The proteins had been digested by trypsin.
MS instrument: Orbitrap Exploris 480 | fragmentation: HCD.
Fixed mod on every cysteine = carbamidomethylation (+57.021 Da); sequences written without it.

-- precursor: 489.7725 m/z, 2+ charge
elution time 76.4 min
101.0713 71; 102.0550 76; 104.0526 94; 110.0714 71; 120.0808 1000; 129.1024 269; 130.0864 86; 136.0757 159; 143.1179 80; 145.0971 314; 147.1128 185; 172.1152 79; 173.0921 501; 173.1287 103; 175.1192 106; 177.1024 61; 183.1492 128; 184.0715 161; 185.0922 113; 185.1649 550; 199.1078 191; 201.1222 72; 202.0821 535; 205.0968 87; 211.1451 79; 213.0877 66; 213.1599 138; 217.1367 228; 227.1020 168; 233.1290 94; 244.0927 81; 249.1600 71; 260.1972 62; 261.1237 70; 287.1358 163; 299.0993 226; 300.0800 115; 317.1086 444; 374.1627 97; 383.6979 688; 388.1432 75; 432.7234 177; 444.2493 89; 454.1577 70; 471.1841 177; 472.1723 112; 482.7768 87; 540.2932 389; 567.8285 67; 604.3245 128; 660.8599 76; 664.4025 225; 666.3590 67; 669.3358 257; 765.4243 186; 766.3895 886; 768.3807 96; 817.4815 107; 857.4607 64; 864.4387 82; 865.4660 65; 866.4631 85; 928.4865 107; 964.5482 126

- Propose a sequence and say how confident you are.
  1) VIPEFAFR (prob. 95%)

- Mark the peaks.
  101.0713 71 ?; 102.0550 76 imm(E); 104.0526 94 ?; 110.0714 71 ?; 120.0808 1000 imm(F); 129.1024 269 ?; 130.0864 86 ?; 136.0757 159 ?; 143.1179 80 ?; 145.0971 314 ?; 147.1128 185 ?; 172.1152 79 ?; 173.0921 501 ?; 173.1287 103 ?; 175.1192 106 y1; 177.1024 61 ?; 183.1492 128 ?; 184.0715 161 ?; 185.0922 113 ?; 185.1649 550 a2; 199.1078 191 ?; 201.1222 72 ?; 202.0821 535 ?; 205.0968 87 ?; 211.1451 79 ?; 213.0877 66 ?; 213.1599 138 b2; 217.1367 228 ?; 227.1020 168 ?; 233.1290 94 ?; 244.0927 81 ?; 249.1600 71 ?; 260.1972 62 ?; 261.1237 70 ?; 287.1358 163 ?; 299.0993 226 ?; 300.0800 115 ?; 317.1086 444 ?; 374.1627 97 ?; 383.6979 688 y6^2+; 388.1432 75 ?; 432.7234 177 ?; 444.2493 89 ?; 454.1577 70 ?; 471.1841 177 ?; 472.1723 112 ?; 482.7768 87 ?; 540.2932 389 y4; 567.8285 67 ?; 604.3245 128 ?; 660.8599 76 ?; 664.4025 225 ?; 666.3590 67 ?; 669.3358 257 y5; 765.4243 186 ?; 766.3895 886 y6; 768.3807 96 ?; 817.4815 107 ?; 857.4607 64 ?; 864.4387 82 ?; 865.4660 65 ?; 866.4631 85 ?; 928.4865 107 ?; 964.5482 126 ?